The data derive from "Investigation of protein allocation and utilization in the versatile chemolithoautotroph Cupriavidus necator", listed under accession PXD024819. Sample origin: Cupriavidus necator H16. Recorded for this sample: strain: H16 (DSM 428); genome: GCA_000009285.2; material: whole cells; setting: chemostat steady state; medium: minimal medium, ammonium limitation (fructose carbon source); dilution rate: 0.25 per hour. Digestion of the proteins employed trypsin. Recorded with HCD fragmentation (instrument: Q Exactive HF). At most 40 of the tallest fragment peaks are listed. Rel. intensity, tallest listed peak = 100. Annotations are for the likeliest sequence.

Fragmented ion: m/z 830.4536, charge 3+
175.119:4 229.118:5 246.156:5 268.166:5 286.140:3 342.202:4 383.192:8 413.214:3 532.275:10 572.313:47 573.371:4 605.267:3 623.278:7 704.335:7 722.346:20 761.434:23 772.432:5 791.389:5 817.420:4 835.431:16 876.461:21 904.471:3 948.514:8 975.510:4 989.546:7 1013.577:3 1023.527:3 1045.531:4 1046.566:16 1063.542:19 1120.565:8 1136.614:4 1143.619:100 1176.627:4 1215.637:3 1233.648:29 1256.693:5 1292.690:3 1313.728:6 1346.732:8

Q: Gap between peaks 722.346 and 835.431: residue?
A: The residue matching the gap of 113.085 is leucine or isoleucine (L/I), residue mass 113.084.

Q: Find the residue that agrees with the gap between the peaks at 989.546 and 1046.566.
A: Measured gap 57.020 versus residue mass 57.021: a match to glycine (G).

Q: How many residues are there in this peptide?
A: It contains 23 residues.

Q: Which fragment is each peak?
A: 175.12 y1, 246.16 y2, 573.37 y5, 761.43 y7, 876.46 y8, 989.55 y9, 1046.57 y10, 1143.62 y11, 572.31 y11++, 1256.69 y12, 1313.73 y13, 623.28 b5, 722.35 b6, 835.43 b7, 948.51 b8, 1063.54 b9, 532.28 b9++, 1176.63 b10, 1233.65 b11, 1346.73 b12, 605.27 b5-H2O, 704.34 b6-H2O, 817.42 b7-H2O, 1045.53 b9-H2O, 1215.64 b11-H2O, 229.12 internal DL, 268.17 internal GLP, 286.14 internal DLG, 342.20 internal ILD, 383.19 internal PGID

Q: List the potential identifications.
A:
  EQHDLVILDLGLPGIDGMTLLAR (confidence 99%)

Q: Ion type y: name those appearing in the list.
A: y1, y2, y5, y7, y8, y9, y10, y11, y12 and y13.

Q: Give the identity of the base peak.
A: Peak at m/z 1143.619, assigned y11: the last 11 residues (PGIDGMTLLAR), charge 1+.